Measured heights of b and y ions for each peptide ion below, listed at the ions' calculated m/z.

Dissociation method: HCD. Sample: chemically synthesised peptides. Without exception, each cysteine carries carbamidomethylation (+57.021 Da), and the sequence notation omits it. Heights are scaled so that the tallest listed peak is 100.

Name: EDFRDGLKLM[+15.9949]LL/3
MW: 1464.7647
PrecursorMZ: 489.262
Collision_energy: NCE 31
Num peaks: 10
132.102 100 y1
245.186 32 y2
537.783 20 b9²⁺
611.300 18 b10²⁺
633.400 15 y5
667.842 14 b11²⁺
668.868 24 y11²⁺
833.379 44 b7
961.474 11 b8
1074.558 10 b9

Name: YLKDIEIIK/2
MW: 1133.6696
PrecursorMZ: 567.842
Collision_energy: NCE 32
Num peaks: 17
147.113 42 y1
260.197 26 y2
277.155 19 b2
373.281 10 y3
381.705 2 b6²⁺
429.768 49 y7²⁺
486.310 23 y8²⁺
502.324 8 y4
520.277 11 b4
615.408 18 y5
633.361 6 b5
730.435 58 y6
762.403 20 b6
858.529 100 y7
875.487 23 b7
971.614 14 y8
988.571 5 b8

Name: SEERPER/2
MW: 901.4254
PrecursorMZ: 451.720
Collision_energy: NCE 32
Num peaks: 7
175.119 53 y1
217.082 23 b2
279.161 29 y4²⁺
343.683 100 y5²⁺
401.214 31 y3
502.226 9 b4
728.321 19 b6

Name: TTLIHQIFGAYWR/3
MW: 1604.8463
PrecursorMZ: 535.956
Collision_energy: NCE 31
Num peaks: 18
175.119 7 y1
203.103 35 b2
262.634 7 y3²⁺
347.698 7 b6²⁺
361.198 16 y2
400.198 7 y6²⁺
524.262 25 y3
566.330 7 b5
589.299 73 y9²⁺
645.841 19 y10²⁺
652.320 100 y5
694.388 21 b6
702.383 41 y11²⁺
752.907 16 y12²⁺
799.389 77 y6
807.472 15 b7
912.473 32 y7
1040.531 33 y8

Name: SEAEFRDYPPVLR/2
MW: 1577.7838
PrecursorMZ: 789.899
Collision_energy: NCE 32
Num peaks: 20
175.119 55 y1
217.082 15 b2
288.119 11 b3
288.203 6 y2
417.162 7 b4
484.324 3 y4
499.714 7 b8²⁺
508.288 2 y8²⁺
548.241 14 b9²⁺
581.377 49 y5
581.822 91 y9²⁺
596.767 9 b10²⁺
681.862 85 y11²⁺
720.331 8 b6
744.440 100 y6
835.358 82 b7
859.467 19 y7
1095.474 2 b9
1291.595 17 b11
1404.679 18 b12

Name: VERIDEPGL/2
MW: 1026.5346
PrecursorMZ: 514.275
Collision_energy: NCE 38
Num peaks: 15
132.102 17 y1
189.123 7 y2
229.118 6 b2
286.176 39 y3
307.169 3 b5²⁺
371.690 1 b6²⁺
385.219 23 b3
420.217 1 b7²⁺
498.303 4 b4
613.330 100 b5
742.373 85 b6
799.431 5 y7
839.426 1 b7
896.447 27 b8
928.473 4 y8

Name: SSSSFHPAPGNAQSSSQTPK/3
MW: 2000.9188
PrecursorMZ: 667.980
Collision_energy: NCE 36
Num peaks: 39
147.113 14 y1
175.071 35 b2
244.166 92 y2
262.103 2 b3
324.172 2 y6²⁺
345.213 28 y3
349.135 2 b4
401.180 1 b8²⁺
449.706 3 b9²⁺
473.272 7 y4
496.204 2 b5
535.239 7 b11²⁺
560.304 22 y5
570.757 7 b12²⁺
601.294 8 y12²⁺
633.263 42 b6
636.813 1 y13²⁺
647.336 38 y6
678.302 2 b14²⁺
730.315 8 b7
734.368 100 y7
753.868 1 y15²⁺
765.334 4 b16²⁺
801.353 38 b8
827.403 9 y16²⁺
862.427 22 y8
898.405 3 b9
914.435 2 y18²⁺
928.414 2 b19²⁺
933.464 7 y9
955.427 17 b10
1047.506 2 y10
1069.470 26 b11
1104.528 3 y11
1140.507 12 b12
1201.581 4 y12
1268.565 1 b13
1272.618 2 y13
1369.671 3 y14